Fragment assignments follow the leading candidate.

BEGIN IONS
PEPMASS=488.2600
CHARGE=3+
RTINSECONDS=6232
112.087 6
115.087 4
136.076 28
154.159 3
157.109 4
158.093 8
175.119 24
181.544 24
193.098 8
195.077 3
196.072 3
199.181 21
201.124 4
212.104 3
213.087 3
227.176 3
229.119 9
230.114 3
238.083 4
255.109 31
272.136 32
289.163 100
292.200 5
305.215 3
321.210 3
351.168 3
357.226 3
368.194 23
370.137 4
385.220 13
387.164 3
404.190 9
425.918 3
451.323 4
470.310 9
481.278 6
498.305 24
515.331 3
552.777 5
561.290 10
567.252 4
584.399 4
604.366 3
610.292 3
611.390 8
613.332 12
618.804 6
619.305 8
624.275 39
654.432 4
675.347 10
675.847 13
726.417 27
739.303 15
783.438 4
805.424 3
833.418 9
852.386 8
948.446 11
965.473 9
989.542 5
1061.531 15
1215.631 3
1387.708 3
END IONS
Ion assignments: 175.119 -> y1 | 289.163 -> y2 | 404.190 -> y3 | 567.252 -> y4 | 624.275 -> y5 | 739.303 -> y6 | 852.386 -> y7 | 965.473 -> y8 | 561.290 -> y9++ | 618.804 -> y10++ | 675.347 -> y11++ | 227.176 -> b2 | 498.305 -> b4 | 611.390 -> b5 | 157.109 -> y1-H2O | 158.093 -> y1-NH3 | 272.136 -> y2-NH3 | 387.164 -> y3-NH3 | 948.446 -> y8-NH3 | 552.777 -> y9-NH3++ | 610.292 -> y10-NH3++ | 481.278 -> b4-NH3 | 199.181 -> a2 | 470.310 -> a4 | 201.124 -> LD-CO internal | 229.119 -> LD internal | 385.220 -> LDR internal | 112.087 -> immonium R-NH3 | 136.076 -> immonium Y | 619.305 -> y10++ iso1 | 675.847 -> y11++ iso1
Interpretation: ILDRLLDGYDNR (0.99)
Calculated monoisotopic mass: 1461.7576 Da | Error: +0.4 ppm | Intensity explained: 65% | Neutral mass: 1461.758 Da

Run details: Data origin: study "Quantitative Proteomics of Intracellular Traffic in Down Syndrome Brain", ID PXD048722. Sample from Mus musculus. Experimental condition: strain: Ts65Dn x B6C3F1 offspring; material: cerebral cortex synaptic fraction; extract: Triton-insoluble synaptic fraction. Digestion enzyme: trypsin. Analysis was carried out on Orbitrap Fusion.